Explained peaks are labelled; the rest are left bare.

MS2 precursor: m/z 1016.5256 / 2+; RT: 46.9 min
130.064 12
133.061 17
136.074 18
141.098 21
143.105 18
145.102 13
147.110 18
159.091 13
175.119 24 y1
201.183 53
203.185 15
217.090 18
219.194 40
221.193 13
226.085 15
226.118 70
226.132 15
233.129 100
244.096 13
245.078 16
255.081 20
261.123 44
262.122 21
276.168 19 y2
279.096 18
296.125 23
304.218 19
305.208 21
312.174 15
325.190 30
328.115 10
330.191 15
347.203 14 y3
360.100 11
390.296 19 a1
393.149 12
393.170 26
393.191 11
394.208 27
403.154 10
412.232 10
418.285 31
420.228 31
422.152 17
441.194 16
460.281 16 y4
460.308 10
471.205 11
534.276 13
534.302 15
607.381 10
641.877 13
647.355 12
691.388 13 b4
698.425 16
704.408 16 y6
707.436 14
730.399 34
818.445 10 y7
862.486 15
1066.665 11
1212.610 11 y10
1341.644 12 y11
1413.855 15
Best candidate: (itraq8)-LGTDESC(cam)FNMILATR, fairly high, 90%
Modifications: an iTRAQ 8-plex tag on the N-terminus and carbamidomethylation on C7
Elemental formula: C79[13C]7H142N23[15N]O28S2
Mass error: +14.5 ppm
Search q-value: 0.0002
From protein: Annexin (Anxa7, F7F6D1)
Residues: 366-380
Measured neutral mass: 2031.037 Da
Residues the ladder does not order: L1-D4, S6-F8, M10-I11

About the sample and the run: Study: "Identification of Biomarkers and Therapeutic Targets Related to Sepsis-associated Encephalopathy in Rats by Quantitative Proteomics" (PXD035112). The biological source of the sample is Rattus norvegicus. The study looks for brain proteins altered in sepsis-associated encephalopathy in a rat model. Rats got cecal ligation and puncture (CLP) or sham surgery, whole brains were taken 24 h later, and pooled brain lysates from both groups were compared by isobaric-labelled quantitative proteomics. Sample details: strain: Sprague-Dawley; material: whole brain tissue; time: 24 h after surgery; mixed groups: cecal ligation and puncture sepsis and sham surgery. The peptides result from digestion with trypsin. Measurements were performed with TripleTOF 5600 as the instrument.